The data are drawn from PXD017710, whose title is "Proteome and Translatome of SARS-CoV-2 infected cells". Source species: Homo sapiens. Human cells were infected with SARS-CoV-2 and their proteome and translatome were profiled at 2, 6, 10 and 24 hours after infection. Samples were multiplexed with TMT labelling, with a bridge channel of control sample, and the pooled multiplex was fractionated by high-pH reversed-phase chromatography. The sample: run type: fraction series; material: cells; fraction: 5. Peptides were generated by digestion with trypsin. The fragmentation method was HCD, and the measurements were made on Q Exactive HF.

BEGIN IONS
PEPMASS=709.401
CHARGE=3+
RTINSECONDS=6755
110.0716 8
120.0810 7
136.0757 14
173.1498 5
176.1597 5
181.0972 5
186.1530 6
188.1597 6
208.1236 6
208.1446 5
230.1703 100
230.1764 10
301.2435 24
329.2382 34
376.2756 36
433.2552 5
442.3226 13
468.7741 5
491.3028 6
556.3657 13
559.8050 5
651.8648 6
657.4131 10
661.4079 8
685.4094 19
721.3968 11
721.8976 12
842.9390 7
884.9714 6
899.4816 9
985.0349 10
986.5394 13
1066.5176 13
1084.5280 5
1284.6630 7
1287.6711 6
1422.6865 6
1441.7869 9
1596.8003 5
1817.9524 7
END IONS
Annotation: no ion series assigned
Interpretation: unassigned